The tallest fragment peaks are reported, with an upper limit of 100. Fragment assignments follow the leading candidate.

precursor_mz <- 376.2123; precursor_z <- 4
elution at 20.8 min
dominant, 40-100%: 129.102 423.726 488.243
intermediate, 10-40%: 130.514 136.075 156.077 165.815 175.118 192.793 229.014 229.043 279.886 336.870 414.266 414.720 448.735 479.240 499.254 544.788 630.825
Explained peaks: 175.118 is y1+ +R; 423.726 is y6++; 488.243 is y7++ +E; 544.788 is y8++ +L; 630.825 is y10++ +TA; 414.266 is b4+; 414.720 is y6-H2O++; 479.240 is y7-H2O++
Proposed sequence: KLTALEEREKER (90%)
Mods: none
Formula: C63H112N20O22
Theoretical neutral mass: 1500.8260 Da
Explained intensity: 49%
Bond coverage: 5 of 11
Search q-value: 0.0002
From protein: Spectrin beta chain, non-erythrocytic 2 (SPTBN2, O15020)
Organism: Homo sapiens
Order not shown by the fragments: K1-L2, T3-A4, E7-E11

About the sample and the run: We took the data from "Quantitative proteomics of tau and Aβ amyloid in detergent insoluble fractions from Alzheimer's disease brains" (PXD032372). Sample species: Homo sapiens. The sample: material: frontal cortex; clinical group: Alzheimer's disease. Protein cleavage by Lys-N. Instrument used: Orbitrap Eclipse. Fragmentation used: HCD.